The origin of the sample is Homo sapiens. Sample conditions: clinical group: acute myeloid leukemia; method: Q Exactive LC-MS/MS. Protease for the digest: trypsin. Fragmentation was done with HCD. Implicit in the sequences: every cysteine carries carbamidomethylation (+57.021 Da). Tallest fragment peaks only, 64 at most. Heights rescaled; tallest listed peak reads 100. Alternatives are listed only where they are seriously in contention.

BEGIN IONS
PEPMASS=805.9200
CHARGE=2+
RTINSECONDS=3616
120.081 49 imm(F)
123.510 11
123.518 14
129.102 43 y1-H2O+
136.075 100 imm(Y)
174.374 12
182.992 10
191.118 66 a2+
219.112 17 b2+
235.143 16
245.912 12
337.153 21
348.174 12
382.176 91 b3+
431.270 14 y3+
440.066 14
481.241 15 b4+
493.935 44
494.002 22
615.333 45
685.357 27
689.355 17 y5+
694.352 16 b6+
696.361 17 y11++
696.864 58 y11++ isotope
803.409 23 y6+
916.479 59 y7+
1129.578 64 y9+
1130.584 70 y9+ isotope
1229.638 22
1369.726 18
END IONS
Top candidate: AFYVNVLNEEQRK isolated at M+1 (prob. 80%); else AFYVN[+0.9840]VLNEEQRK (prob. 5%)
Deamidation and a 13C precursor both add about 1 Da.
Precursor neutral mass: 1609.825 Da (M+1 peak)